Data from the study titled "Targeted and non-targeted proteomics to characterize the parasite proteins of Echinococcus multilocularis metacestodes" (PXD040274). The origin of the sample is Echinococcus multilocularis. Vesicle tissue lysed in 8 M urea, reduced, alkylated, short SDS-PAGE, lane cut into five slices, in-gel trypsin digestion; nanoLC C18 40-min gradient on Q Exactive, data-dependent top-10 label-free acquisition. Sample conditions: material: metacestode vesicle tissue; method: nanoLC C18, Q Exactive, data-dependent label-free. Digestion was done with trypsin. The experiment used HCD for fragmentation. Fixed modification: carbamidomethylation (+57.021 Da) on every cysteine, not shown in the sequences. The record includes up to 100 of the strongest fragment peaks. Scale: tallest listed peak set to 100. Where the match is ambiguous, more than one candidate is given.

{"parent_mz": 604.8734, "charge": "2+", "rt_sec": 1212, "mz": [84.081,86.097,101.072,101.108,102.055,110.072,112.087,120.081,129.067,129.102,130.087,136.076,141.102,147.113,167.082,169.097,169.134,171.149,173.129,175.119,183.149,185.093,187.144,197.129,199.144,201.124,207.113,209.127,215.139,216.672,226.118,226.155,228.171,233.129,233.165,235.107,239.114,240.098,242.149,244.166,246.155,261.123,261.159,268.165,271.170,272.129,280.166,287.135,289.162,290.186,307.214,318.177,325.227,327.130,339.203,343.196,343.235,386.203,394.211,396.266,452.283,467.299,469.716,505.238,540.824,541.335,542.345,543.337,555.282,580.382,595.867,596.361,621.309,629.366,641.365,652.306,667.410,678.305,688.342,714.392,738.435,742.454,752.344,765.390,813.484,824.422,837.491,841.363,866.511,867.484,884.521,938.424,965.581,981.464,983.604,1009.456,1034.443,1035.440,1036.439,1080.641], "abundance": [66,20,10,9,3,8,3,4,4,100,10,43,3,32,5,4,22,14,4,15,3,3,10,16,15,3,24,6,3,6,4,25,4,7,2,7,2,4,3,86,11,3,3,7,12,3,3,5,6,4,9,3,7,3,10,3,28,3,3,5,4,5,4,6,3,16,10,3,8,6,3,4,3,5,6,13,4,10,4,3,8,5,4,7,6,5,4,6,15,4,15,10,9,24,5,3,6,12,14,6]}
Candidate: KPVAAISAQVPK
Confidence in the match: 99%
Other possibilities: nothing close
Monoisotopic mass: 1207.7289 Da | Matched intensity: 51% | From protein: Histone H1 delta (EmuJ_000906000, A0A068YGE6) | Location: 126-137 | Taxon: Echinococcus multilocularis | Order not shown by the fragments: A8-Q9
Marked peaks: [(129.102, "y1-H2O"), (244.166, "y2"), (84.081, "immonium K-NH3"), (147.113, "y1"), (343.235, "y3"), (226.155, "b2"), (86.097, "immonium L/I"), (866.511, "b9"), (884.521, "y9"), (339.203, "int(PVAA)"), (130.087, "y1-NH3"), (101.072, "immonium Q"), (307.214, "b3-H2O"), (101.108, "a1"), (965.581, "b10"), (268.165, "int(PVA)"), (325.227, "b3"), (1080.641, "y11"), (580.382, "b6"), (209.127, "b2-NH3"), (813.484, "y8"), (629.366, "y6"), (287.135, "int(SAQ)"), (396.266, "b4"), (467.299, "b5"), (742.454, "y7"), (667.410, "b7"), (596.361, "parent-NH3^2+"), (343.196, "int(AAIS)"), (386.203, "int(SAQV)"), (595.867, "parent-H2O^2+"), (540.824, "y11^2+"), (242.149, "int(VAA)")]